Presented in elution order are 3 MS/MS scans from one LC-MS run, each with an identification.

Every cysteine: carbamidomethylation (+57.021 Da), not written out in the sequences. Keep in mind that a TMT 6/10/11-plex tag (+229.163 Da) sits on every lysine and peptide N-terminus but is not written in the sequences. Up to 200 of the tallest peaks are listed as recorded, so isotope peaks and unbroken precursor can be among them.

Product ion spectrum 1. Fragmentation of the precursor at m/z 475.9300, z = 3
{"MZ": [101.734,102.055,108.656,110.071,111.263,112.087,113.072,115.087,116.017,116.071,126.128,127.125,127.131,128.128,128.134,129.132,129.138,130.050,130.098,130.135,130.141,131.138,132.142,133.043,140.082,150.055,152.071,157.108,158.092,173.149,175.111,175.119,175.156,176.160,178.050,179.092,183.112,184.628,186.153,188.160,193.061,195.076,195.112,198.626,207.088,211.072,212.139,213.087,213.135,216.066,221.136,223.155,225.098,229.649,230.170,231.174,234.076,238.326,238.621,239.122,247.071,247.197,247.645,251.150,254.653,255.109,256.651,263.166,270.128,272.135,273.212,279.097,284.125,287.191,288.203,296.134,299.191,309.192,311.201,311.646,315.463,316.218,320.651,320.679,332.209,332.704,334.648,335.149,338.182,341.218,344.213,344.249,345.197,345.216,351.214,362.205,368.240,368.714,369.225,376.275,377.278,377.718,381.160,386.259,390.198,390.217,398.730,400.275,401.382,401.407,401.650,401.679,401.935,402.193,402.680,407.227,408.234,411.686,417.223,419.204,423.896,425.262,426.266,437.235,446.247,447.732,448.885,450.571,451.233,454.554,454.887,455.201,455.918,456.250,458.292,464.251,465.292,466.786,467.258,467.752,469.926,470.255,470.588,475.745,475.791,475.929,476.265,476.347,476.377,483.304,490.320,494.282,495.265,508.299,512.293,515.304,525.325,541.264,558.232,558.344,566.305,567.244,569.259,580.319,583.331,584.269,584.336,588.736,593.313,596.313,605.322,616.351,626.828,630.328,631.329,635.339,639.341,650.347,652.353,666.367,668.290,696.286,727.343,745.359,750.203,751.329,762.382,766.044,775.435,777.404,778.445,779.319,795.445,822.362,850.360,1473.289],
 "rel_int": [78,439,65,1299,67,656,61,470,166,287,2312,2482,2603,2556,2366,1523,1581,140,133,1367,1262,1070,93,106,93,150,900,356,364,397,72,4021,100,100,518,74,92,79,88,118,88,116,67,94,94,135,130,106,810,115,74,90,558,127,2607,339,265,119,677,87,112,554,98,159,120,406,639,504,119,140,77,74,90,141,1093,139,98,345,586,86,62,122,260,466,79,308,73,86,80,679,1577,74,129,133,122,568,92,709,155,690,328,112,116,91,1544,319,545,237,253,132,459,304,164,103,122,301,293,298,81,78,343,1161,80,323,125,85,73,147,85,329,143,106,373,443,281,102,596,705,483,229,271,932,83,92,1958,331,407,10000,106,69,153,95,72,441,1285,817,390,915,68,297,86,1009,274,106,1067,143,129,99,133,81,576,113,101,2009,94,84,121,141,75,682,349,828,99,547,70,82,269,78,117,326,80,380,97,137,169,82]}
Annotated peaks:
- 175.119: y1
- 525.325: y4
- 263.166: y4++
- 341.218: y5++
- 398.730: y6++
- 456.250: y7++
- 287.191: b1
- 400.275: b2
- 515.304: b3
- 630.328: b4
- 745.359: b5
- 451.233: b6++
- 157.108: y1-H2O
- 158.092: y1-NH3
- 508.299: y4-NH3
- 254.653: y4-NH3++
- 332.704: y5-NH3++
- 778.445: y6-H2O
- 390.217: y6-NH3++
- 447.732: y7-NH3++
- 727.343: b5-H2O
- 469.926: parent-H2O+++
- 470.255: parent-NH3+++
- 475.929: parent+++
- 351.214: int RPP
- 112.087: Imm-R-NH3
- 230.170: cleaved tag
- 126.128: reporter
- 127.125: reporter
- 127.131: reporter
- 128.128: reporter
- 128.134: reporter
- 129.132: reporter
- 129.138: reporter
- 130.135: reporter
- 130.141: reporter
- 131.138: reporter
- 132.142: reporter 13C
- 231.174: cleaved tag 13C
- 470.588: parent-NH3+++ 13C
- 476.265: parent+++ 13C
- 631.329: b4 13C
Sequence: GLDDDRPPRR - near certain, 99%

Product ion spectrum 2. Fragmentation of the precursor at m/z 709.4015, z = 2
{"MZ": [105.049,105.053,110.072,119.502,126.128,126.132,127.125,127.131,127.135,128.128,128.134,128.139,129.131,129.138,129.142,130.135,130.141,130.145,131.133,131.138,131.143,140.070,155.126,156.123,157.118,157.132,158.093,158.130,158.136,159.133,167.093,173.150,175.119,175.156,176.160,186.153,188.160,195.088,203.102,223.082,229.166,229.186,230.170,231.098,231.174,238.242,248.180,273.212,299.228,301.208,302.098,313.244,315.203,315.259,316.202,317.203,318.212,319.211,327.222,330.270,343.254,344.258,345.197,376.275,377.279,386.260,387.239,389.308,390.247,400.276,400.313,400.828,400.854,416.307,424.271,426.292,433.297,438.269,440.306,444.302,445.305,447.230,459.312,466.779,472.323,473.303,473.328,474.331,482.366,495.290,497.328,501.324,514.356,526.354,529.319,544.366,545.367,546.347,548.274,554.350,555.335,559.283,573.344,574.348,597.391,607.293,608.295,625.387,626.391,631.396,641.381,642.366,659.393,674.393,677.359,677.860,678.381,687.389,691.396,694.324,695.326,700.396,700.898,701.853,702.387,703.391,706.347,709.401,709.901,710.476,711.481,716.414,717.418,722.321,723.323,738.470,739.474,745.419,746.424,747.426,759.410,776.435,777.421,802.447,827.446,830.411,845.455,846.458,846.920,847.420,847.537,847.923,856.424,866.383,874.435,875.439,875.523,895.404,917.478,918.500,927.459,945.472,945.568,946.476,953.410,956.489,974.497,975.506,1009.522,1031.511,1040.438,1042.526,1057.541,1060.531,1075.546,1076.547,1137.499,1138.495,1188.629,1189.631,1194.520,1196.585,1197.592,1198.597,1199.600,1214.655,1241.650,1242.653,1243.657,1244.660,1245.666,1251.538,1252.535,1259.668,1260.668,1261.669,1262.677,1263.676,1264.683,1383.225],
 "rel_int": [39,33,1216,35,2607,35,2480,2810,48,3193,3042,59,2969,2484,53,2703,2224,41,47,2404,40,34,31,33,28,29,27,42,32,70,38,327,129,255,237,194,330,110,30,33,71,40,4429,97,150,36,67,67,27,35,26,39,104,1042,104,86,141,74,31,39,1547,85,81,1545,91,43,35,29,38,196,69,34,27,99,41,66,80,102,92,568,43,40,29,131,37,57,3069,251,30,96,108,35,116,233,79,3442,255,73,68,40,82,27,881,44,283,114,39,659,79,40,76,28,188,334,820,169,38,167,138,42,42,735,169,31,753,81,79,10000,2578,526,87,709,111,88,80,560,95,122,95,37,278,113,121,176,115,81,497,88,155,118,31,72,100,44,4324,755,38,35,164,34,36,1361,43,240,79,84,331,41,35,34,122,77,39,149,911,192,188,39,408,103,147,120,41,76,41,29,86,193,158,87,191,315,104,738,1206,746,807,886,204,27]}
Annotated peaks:
- 376.275: y1
- 473.328: y2
- 544.366: y3
- 659.393: y4
- 716.414: y5
- 845.455: y6
- 974.497: y7
- 1075.546: y8
- 343.254: b1
- 444.302: b2
- 573.344: b3
- 702.387: b4
- 759.410: b5
- 874.435: b6
- 945.472: b7
- 1042.526: b8
- 526.354: y3-H2O
- 641.381: y4-H2O
- 642.366: y4-NH3
- 827.446: y6-H2O
- 956.489: y7-H2O
- 1057.541: y8-H2O
- 426.292: b2-H2O
- 555.335: b3-H2O
- 856.424: b6-H2O
- 927.459: b7-H2O
- 315.259: a1
- 416.307: a2
- 674.393: a4
- 917.478: a7
- 700.396: parent-H2O++
- 709.401: parent++
- 203.102: int TE-CO
- 231.098: int TE
- 302.098: int EGD
- 230.170: cleaved tag
- 126.128: reporter
- 126.132: reporter
- 127.125: reporter
- 127.131: reporter
- 127.135: reporter
- 128.128: reporter
- 128.134: reporter
- 128.139: reporter
- 129.131: reporter
- 129.138: reporter
- 129.142: reporter
- 130.135: reporter
- 130.141: reporter
- 130.145: reporter
- 131.133: reporter
- 131.138: reporter
- 131.143: reporter
- 231.174: cleaved tag 13C
- 344.258: b1 13C
- 377.279: y1 13C
- 445.305: b2 13C
- 474.331: y2 13C
- 545.367: y3 13C
- 574.348: b3 13C
- 700.898: parent-H2O++ 13C
- 703.391: b4 13C
- 709.901: parent++ 13C
- 717.418: y5 13C
- 846.458: y6 13C
- 875.439: b6 13C
- 946.476: b7 13C
- 975.506: y7 13C
- 1076.547: y8 13C
Sequence: LTEEGDAPK - near certain, 99%

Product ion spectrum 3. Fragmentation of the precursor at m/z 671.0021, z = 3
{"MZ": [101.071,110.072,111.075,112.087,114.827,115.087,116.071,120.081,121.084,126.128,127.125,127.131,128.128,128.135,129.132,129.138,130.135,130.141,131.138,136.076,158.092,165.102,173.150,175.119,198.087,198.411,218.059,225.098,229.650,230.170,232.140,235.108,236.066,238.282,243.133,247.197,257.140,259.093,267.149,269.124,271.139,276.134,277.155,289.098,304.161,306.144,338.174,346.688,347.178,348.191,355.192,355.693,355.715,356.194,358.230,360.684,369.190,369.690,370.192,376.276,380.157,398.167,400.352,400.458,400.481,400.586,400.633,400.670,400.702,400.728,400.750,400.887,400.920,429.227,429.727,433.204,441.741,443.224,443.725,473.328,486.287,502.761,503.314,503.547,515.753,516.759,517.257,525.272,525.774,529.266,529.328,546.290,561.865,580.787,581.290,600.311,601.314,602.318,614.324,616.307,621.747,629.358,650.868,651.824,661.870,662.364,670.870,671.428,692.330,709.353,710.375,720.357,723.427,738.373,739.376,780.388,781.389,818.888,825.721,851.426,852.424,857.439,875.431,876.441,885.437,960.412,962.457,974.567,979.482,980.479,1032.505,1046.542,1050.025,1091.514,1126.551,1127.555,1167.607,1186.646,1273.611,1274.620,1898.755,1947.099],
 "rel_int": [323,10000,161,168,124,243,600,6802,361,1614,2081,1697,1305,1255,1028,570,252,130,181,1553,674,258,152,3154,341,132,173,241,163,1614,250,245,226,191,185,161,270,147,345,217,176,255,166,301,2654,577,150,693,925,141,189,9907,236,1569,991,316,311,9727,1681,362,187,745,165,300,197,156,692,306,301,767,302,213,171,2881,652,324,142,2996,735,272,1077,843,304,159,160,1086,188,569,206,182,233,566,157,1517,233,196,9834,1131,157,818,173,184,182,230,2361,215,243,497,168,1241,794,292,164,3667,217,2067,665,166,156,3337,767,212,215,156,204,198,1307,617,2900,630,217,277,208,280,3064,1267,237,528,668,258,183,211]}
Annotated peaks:
- 175.119: y1
- 304.161: y2
- 433.204: y3
- 546.290: y4
- 709.353: y5
- 780.388: y6
- 851.426: y7
- 979.482: y8
- 1126.551: y9
- 1273.611: y10
- 358.230: b1
- 486.287: b2
- 601.314: b3
- 738.373: b4
- 369.690: b4++
- 885.437: b5
- 443.224: b5++
- 1032.505: b6
- 516.759: b6++
- 580.787: b7++
- 616.307: b8++
- 651.824: b9++
- 158.092: y1-NH3
- 529.266: y4-NH3
- 692.330: y5-NH3
- 962.457: y8-NH3
- 720.357: b4-H2O
- 360.684: b4-H2O++
- 710.375: a4
- 235.108: int AY
- 243.133: int LE
- 259.093: int EE
- 271.139: int QAA
- 276.134: int FQ
- 277.155: int YL
- 306.144: int AAY
- 348.191: int AYL
- 101.071: Imm-Q
- 110.072: Imm-H
- 112.087: Imm-R-NH3
- 120.081: Imm-F
- 136.076: Imm-Y
- 230.170: cleaved tag
- 126.128: reporter
- 127.125: reporter
- 127.131: reporter
- 128.128: reporter
- 128.135: reporter
- 129.132: reporter
- 129.138: reporter
- 130.135: reporter
- 130.141: reporter
- 131.138: reporter
- 111.075: Imm-H 13C
- 121.084: Imm-F 13C
- 370.192: b4++ 13C
- 443.725: b5++ 13C
- 517.257: b6++ 13C
- 581.290: b7++ 13C
- 602.318: b3 13C
- 739.376: b4 13C
- 781.389: y6 13C
- 852.424: y7 13C
- 980.479: y8 13C
- 1127.555: y9 13C
- 1274.620: y10 13C
Sequence: QQDHFFQAAYLEER - near certain, 99%

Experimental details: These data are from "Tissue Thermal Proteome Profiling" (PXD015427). Sampled organism(s): Rattus norvegicus. Proteins were digested with trypsin. Measured on Q Exactive (HCD).